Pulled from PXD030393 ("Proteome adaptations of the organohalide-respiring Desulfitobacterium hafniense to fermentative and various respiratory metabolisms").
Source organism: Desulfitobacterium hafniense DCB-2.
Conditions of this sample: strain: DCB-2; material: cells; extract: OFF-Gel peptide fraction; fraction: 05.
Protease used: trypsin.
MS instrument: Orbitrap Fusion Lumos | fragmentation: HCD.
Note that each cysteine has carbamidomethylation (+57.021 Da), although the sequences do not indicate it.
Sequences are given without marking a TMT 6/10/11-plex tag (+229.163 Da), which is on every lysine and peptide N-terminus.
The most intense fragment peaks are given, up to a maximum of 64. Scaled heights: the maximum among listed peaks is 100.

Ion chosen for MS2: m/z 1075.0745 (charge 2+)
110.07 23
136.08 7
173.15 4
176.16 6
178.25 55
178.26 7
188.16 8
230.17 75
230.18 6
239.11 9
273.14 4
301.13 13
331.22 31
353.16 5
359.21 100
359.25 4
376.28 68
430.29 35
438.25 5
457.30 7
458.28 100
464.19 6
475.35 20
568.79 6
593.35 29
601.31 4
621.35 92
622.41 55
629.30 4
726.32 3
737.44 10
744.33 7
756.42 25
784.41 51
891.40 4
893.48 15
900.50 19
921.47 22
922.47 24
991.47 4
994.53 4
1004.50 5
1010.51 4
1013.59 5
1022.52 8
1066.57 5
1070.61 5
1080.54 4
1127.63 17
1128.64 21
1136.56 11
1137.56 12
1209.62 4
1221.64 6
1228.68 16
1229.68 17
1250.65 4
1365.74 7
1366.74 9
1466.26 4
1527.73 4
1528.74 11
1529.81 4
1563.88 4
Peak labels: H immonium = 110.07 | Y immonium = 136.08 | cleaved tag = 230.17 | internal HT = 239.11 | internal YH-CO = 273.14 | internal YH = 301.13 | a(1) = 331.22 | internal HTGG = 353.16 | b(1) = 359.21 | y(1)-NH3 = 359.25 | y(1) = 376.28 | a(2) = 430.29 | b(2) = 458.28 | internal YYH = 464.19 | y(2) = 475.35 | b(8)++ = 568.79 | a(3) = 593.35 | b(3) = 621.35 | y(3) = 622.41 | y(4) = 737.44 | a(4) = 756.42 | b(4) = 784.41 | a(5) = 893.48 | y(5) = 900.50 | b(5) = 921.47 | b(5) 13C = 922.47 | a(6) = 994.53 | b(6)-H2O = 1004.50 | y(6) = 1013.59 | b(6) = 1022.52 | parent-NH3++ = 1066.57 | y(7) = 1070.61 | y(8) = 1127.63 | y(8) 13C = 1128.64 | b(8) = 1136.56 | b(8) 13C = 1137.56 | y(9) = 1228.68 | y(9) 13C = 1229.68 | y(10) = 1365.74 | y(10) 13C = 1366.74 | b(11) = 1527.73
First choice: EVYYHTGGIYDFVK (0.99)
Modified residues: only the fixed ones
Chemical formula: C97[13C]8H151N19[15N]2O27
Calculated mass: 2148.1297 Da
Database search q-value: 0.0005
Protein match: DNA gyrase subunit B (gyrB, B8FXX0)
Precursor neutral mass: 2148.134 Da
Order not fixed by the main ion series: none